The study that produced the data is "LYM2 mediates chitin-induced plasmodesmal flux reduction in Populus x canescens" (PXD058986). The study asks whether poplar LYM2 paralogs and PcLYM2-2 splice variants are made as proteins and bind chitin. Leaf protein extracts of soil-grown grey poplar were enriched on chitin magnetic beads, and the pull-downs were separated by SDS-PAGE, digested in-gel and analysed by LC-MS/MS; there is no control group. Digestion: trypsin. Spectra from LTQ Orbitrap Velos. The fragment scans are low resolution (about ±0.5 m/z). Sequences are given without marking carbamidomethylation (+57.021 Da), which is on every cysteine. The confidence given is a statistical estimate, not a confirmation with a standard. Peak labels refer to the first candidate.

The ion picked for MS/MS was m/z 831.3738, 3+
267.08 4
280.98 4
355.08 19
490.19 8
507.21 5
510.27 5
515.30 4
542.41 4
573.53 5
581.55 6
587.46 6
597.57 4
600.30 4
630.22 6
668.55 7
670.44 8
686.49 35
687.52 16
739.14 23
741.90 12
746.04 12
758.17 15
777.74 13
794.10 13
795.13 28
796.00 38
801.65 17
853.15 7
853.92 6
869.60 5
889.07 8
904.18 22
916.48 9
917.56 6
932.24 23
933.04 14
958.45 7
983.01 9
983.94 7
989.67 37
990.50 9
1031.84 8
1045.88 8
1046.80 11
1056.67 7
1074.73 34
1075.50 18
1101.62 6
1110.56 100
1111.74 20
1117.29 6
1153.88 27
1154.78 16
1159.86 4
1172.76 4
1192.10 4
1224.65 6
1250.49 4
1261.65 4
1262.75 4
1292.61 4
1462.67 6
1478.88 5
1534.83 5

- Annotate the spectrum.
  y4 490.19; y6 686.49; y7 801.65; y8 916.48; y9 1031.84; y11 1261.65; y13²⁺ 739.14; y15²⁺ 853.15; y17²⁺ 932.24; y18²⁺ 989.67; y20²⁺ 1074.73; y22²⁺ 1153.88; b5 515.30; b6 630.22; b17²⁺ 904.18; b22²⁺ 1159.86; y6-H2O 668.55; b20²⁺ or y19²⁺ 1045.88; y6+i 687.52; y8+i 917.56; y11+i 1262.75

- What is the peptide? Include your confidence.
  WSAGLDSADISKDDDDDPVSVER
ID confidence: secure

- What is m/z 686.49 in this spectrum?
  That peak, m/z 686.49, is y6: the last 6 residues (PVSVER), charge 1+.

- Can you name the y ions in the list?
  y4, y6, y7, y8, y9, y11, y13, y15, y17, y18, y20 and y22.